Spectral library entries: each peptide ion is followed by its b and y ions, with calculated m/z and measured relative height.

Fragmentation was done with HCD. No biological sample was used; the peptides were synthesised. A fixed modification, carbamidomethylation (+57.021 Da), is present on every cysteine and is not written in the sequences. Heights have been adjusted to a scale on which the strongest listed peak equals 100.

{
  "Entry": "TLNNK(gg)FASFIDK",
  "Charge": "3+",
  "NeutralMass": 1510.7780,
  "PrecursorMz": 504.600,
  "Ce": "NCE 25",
  "mz": [147.113, 215.139, 261.650, 262.140, 305.166, 329.182, 340.684, 343.185, 375.224, 414.219, 416.719, 443.225, 452.238, 495.754, 522.292, 535.287, 592.309, 609.324, 649.330, 680.361, 685.363, 705.872, 827.430, 832.431, 903.468, 1069.568],
  "h": [8, 39, 3, 17, 7, 8, 4, 14, 17, 7, 9, 12, 8, 2, 23, 12, 25, 90, 91, 100, 15, 15, 49, 5, 2, 3],
  "annotation": ["y1", "b2", "y4^2", "y2", "y5^2", "b3", "y6^2", "b5^2", "y3", "y7^2", "b6^2", "b4", "b7^2", "b8^2", "y4", "y8^2", "y9^2", "y5", "y10^2", "y6", "b5", "y11^2", "y7", "b6", "b7", "y8"]
}

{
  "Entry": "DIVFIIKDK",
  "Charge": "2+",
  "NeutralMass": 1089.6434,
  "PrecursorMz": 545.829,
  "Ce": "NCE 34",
  "mz": [147.113, 229.118, 262.140, 308.705, 328.187, 382.239, 390.235, 431.773, 475.255, 488.315, 503.319, 588.339, 616.403, 763.471, 862.540, 944.545],
  "h": [6, 100, 14, 2, 34, 9, 26, 24, 10, 4, 32, 3, 35, 68, 43, 1],
  "annotation": ["y1", "b2", "y2", "y5^2", "b3", "y6^2", "y3", "y7^2", "b4", "y8^2", "y4", "b5", "y5", "y6", "y7", "b8"]
}

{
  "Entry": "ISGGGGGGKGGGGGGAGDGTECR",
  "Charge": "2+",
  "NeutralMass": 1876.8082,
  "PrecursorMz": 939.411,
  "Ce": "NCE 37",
  "mz": [175.119, 335.150, 464.192, 622.261, 668.289, 696.800, 725.310, 728.369, 753.821, 782.332, 785.390, 794.310, 810.843, 839.353, 865.347, 882.869, 922.368, 979.390, 1036.411, 1093.433, 1150.454, 1207.476, 1256.561, 1335.571, 1392.592, 1449.614],
  "h": [13, 35, 6, 91, 12, 4, 5, 6, 9, 7, 5, 19, 12, 29, 14, 30, 12, 10, 17, 19, 34, 100, 8, 7, 6, 6],
  "annotation": ["y1", "y2", "y3", "y5", "y15^2", "y16^2", "y17^2", "b10", "y18^2", "y19^2", "b11", "y7", "y20^2", "y21^2", "y8", "y22^2", "y9", "y10", "y11", "y12", "y13", "y14", "b18", "y15", "y16", "y17"]
}

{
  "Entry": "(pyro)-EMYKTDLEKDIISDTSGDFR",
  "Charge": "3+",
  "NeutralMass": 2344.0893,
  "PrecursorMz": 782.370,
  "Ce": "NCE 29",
  "mz": [175.119, 322.187, 406.143, 494.236, 534.238, 560.771, 581.268, 618.284, 635.286, 674.826, 677.336, 682.315, 731.368, 741.857, 750.313, 797.342, 832.398, 855.913, 863.397, 884.374, 906.437, 970.484, 992.439, 997.458, 1012.462, 1110.543, 1120.534, 1225.570, 1235.561, 1348.645, 1461.729],
  "h": [6, 66, 1, 6, 3, 1, 15, 76, 7, 31, 6, 29, 6, 3, 10, 23, 6, 4, 8, 100, 12, 3, 11, 48, 8, 10, 5, 10, 8, 7, 3],
  "annotation": ["y1", "y2", "b3", "y4", "b4", "b9^2", "y5", "b10^2", "b5", "b11^2", "y12^2", "y6", "b12^2", "y13^2", "b6", "y7", "b14^2", "y15^2", "b7", "y8", "y16^2", "y17^2", "b8", "y9", "b18^2", "y10", "b9", "y11", "b10", "b11", "b12"]
}

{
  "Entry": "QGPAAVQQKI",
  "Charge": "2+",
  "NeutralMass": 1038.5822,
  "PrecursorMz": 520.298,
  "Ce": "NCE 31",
  "mz": [132.102, 186.087, 260.197, 283.140, 354.177, 388.255, 425.214, 427.758, 454.751, 456.269, 516.314, 524.283, 615.382, 652.341, 686.420, 757.457, 854.509, 911.531],
  "h": [13, 31, 76, 15, 10, 28, 7, 81, 32, 7, 44, 13, 100, 7, 82, 47, 63, 19],
  "annotation": ["y1", "b2", "y2", "b3", "b4", "y3", "b5", "y8^2", "b9^2", "y9^2", "y4", "b6", "y5", "b7", "y6", "y7", "y8", "y9"]
}

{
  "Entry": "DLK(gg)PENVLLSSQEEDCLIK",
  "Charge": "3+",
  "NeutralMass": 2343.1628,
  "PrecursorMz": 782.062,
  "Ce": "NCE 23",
  "mz": [147.113, 187.144, 229.118, 260.197, 373.281, 455.735, 471.256, 512.277, 517.745, 533.312, 561.261, 568.819, 604.777, 612.335, 648.339, 661.319, 697.352, 717.861, 719.880, 777.381, 784.402, 811.394, 848.923, 906.424, 910.463, 937.464, 986.452, 1023.547, 1034.482, 1058.533, 1099.536, 1121.514, 1136.631, 1208.546, 1223.663, 1321.630, 1434.714],
  "h": [30, 2, 9, 10, 4, 18, 100, 28, 9, 8, 8, 26, 11, 13, 15, 12, 4, 8, 4, 35, 6, 10, 3, 58, 39, 50, 4, 43, 32, 15, 8, 36, 21, 66, 8, 28, 3],
  "annotation": ["y1", "y3^2", "b2", "y2", "y3", "b7^2", "b3", "b8^2", "y8^2", "y4", "y9^2", "b9^2", "y10^2", "b10^2", "y5", "y11^2", "b5", "y12^2", "b12^2", "y6", "b13^2", "b6", "b14^2", "y7", "b7", "y16^2", "b16^2", "b8", "y8", "y17^2", "b18^2", "y9", "b9", "y10", "b10", "y11", "y12"]
}

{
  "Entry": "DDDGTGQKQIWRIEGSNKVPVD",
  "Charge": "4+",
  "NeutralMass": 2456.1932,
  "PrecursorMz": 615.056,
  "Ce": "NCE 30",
  "mz": [134.045, 231.061, 233.113, 330.166, 346.088, 429.234, 607.330, 652.022, 685.704, 700.370, 704.711, 710.019, 742.370, 743.054, 756.912, 775.393, 781.396, 820.941, 850.405, 945.391],
  "h": [18, 51, 5, 100, 7, 5, 6, 15, 9, 22, 36, 11, 16, 72, 12, 12, 9, 6, 5, 5],
  "annotation": ["y1", "b2", "y2", "y3", "b3", "y4", "y11^2", "y17^3", "y18^3", "y12^2", "y19^3", "b19^3", "b20^3", "y20^3", "y13^2", "b21^3", "y21^3", "y14^2", "b15^2", "b9"]
}

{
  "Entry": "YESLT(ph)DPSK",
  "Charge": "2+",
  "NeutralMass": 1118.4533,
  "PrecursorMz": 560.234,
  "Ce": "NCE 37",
  "mz": [147.113, 234.145, 293.113, 331.198, 380.145, 446.225, 827.355],
  "h": [17, 14, 24, 100, 4, 8, 6],
  "annotation": ["y1", "y2", "b2", "y3", "b3", "y4", "y7"]
}